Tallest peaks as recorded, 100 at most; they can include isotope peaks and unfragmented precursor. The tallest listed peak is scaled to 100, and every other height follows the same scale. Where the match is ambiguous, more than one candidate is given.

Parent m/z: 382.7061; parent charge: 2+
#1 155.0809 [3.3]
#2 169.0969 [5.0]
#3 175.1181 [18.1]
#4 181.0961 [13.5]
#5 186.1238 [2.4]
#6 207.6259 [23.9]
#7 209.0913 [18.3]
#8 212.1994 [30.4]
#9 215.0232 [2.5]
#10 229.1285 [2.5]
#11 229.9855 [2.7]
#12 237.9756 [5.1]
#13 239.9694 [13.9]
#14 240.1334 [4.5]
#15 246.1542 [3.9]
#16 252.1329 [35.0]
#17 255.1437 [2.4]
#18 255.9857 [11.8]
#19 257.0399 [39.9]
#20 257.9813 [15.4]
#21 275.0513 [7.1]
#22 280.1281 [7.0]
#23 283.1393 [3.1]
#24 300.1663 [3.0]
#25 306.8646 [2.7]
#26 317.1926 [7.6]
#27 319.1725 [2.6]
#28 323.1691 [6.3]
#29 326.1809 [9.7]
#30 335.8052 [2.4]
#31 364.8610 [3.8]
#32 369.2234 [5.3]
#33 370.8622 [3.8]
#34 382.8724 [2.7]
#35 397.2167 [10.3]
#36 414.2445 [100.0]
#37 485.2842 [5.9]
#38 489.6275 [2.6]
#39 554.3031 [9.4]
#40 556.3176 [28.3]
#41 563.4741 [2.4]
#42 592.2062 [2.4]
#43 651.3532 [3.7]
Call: [Gln->pyro-Glu]-QPAAPAAR (99%)
PTMs: cyclisation to pyroglutamate on the N-terminus | Calculated mass: 763.3977 Da | Precursor mass error: -0.1 ppm | Bonds covered: 6 of 7 | Protein match: Peroxin-3 (CHLRE_14g618450v5, A0A2K3CXS4) | Location: 207-214 | Neutral mass: 763.398 Da | Residues whose order the peaks leave open: Q1-P2
Labelled peaks:
mz,ion
169.0969,int PA
175.1181,y1
181.0961,a2
207.6259,y4++
209.0913,b2
229.1285,y2-NH3
240.1334,int PAA
246.1542,y2
252.1329,a3
280.1281,b3
300.1663,y3-NH3
317.1926,y3
397.2167,y4-NH3
414.2445,y4
485.2842,y5
556.3176,y6

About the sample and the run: The sample was taken from Chlamydomonas reinhardtii. Proteins were digested with trypsin. MS used: Q Exactive HF.